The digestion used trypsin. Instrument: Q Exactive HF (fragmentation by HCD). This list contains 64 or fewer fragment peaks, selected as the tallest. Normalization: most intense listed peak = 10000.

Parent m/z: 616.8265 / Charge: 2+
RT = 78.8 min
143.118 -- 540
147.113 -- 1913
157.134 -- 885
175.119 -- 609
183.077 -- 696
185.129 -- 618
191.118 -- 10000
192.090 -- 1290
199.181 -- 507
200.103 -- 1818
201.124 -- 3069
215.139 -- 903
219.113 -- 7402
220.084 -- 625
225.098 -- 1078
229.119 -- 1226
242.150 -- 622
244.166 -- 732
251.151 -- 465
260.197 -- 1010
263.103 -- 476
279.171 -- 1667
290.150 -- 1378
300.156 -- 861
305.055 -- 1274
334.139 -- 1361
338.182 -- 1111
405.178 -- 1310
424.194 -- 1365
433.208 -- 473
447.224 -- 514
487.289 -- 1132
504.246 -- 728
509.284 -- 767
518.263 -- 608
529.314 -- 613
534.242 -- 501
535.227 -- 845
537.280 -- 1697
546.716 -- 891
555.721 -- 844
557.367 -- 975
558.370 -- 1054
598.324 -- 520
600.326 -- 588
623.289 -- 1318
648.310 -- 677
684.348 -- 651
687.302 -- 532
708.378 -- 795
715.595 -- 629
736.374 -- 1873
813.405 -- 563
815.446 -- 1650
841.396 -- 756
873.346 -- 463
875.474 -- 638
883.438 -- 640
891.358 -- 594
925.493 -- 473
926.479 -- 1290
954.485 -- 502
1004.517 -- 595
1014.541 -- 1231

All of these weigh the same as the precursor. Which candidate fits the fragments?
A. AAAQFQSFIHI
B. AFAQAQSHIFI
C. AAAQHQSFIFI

B. Match counts for b and y ions: 1 for A, 8 for B and 3 for C.

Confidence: very strong, 99%
Fragment ions:
- 191.118: a2
- 219.113: b2
- 279.171: y2
- 815.446: y7
- 290.150: b3
- 424.194: internal AQSH
- 926.479: y8-17
- 1014.541: y9
- 338.182: internal SHI
- 841.396: b8
- 529.314: y4
- 813.405: a8
- 954.485: b9
- 925.493: y8-18